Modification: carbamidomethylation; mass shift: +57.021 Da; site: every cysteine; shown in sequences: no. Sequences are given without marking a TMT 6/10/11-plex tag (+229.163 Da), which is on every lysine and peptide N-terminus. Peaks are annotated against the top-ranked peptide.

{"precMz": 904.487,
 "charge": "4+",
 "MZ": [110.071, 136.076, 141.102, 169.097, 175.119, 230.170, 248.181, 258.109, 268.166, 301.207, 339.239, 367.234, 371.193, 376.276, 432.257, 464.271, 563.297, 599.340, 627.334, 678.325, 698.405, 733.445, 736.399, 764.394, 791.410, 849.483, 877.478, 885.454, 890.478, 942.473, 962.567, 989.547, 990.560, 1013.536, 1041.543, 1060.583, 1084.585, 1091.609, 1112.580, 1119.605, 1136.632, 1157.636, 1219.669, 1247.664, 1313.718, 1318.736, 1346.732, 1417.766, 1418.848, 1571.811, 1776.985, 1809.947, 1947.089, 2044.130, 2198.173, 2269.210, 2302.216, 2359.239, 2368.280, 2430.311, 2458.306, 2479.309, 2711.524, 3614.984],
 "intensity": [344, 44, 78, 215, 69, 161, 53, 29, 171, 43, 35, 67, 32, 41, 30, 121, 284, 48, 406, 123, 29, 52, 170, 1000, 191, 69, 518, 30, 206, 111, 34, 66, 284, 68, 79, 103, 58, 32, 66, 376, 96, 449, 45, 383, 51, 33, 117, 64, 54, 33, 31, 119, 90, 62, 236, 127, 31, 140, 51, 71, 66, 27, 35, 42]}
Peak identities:
m/z 110.071: imm H
m/z 136.076: imm Y
m/z 141.102: internal AP-CO
m/z 169.097: internal AP
m/z 175.119: y1
m/z 230.170: whole tag
m/z 258.109: internal EQ
m/z 268.166: internal VAP
m/z 301.207: b1
m/z 367.234: internal VPAV
m/z 371.193: internal LEQ
m/z 432.257: y4
m/z 464.271: b2
m/z 563.297: y5
m/z 599.340: a3
m/z 627.334: b3
m/z 678.325: y6
m/z 736.399: a4
m/z 764.394: b4
m/z 791.410: y7
m/z 849.483: a5
m/z 877.478: b5
m/z 885.454: internal PKGDEE
m/z 890.478: y8
m/z 962.567: a6
m/z 989.547: y9
m/z 990.560: b6
m/z 1060.583: y10
m/z 1091.609: a7
m/z 1119.605: b7
m/z 1157.636: y11
m/z 1219.669: a8
m/z 1247.664: b8
m/z 1313.718: y13
m/z 1318.736: a9
m/z 1346.732: b9
m/z 1417.766: b10
m/z 1571.811: y15
m/z 2044.130: b14
m/z 2198.173: y19
m/z 2269.210: y20
m/z 2302.216: b16
m/z 2359.239: b17
m/z 2368.280: y21
m/z 2430.311: a18
m/z 2458.306: b18
m/z 2479.309: y22-NH3
Candidates, best first: {"AYYHLLEQVAPKGDEEGVPAVVIDMSGLR": "99%"}
Modified residues: only the fixed ones
Calculated monoisotopic mass: 3613.9220 Da
Matched intensity: 87%
Cleavages seen: 22 of 28
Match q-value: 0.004
Protein match: Plastin-2 (LCP1, P13796)
Species: Homo sapiens
Precursor neutral mass: 3613.919 Da

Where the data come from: This sample is of Homo sapiens origin. Enzyme: trypsin. MS instrument: Q Exactive HF-X. Multiply charged fragments may be listed at their singly charged m/z, since the data were charge-deconvoluted.